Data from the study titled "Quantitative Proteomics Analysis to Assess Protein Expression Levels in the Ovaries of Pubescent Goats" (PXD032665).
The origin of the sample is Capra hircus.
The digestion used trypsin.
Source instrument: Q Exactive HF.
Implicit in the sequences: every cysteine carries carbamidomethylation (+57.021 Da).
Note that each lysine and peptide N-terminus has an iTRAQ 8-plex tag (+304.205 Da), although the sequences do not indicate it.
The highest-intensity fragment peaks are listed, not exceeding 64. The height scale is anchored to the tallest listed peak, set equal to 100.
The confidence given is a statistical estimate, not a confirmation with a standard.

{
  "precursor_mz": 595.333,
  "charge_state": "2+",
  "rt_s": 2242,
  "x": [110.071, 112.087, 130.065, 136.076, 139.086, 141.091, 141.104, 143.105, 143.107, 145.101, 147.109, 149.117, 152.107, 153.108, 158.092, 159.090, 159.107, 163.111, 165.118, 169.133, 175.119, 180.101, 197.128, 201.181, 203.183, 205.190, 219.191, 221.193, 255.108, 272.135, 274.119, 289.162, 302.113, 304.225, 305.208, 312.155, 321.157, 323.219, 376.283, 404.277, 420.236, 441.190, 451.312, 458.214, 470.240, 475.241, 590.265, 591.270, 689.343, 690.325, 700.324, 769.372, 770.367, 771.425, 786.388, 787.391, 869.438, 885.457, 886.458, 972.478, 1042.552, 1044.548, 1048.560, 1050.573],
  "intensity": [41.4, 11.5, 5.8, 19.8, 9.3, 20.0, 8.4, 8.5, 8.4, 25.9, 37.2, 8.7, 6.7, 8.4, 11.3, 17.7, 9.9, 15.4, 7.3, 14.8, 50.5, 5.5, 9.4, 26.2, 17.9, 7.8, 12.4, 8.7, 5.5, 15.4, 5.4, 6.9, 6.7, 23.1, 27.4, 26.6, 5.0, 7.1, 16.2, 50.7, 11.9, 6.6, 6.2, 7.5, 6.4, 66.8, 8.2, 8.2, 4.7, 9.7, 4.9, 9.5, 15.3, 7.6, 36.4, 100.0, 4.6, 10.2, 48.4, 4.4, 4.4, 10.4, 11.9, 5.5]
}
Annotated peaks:
y3 475.241
b1 404.277
y1 175.119
y6 786.388
int. PVD 312.155
imm(W) 159.090
a1 376.283
y2-NH3 272.135
imm(R-NH3) 112.087
y1-NH3 158.092
y4 590.265
y3-NH3 458.214
y2 289.162
Candidate: VPVDWNR (0.99)
PTMs: only the fixed ones
Formula: C47[13C]7H84N15[15N]O14
Monoisotopic mass: 1188.6558 Da
Intensity explained: 31%
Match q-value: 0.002
Neutral mass: 1188.651 Da
Order taken from the database: P2-V3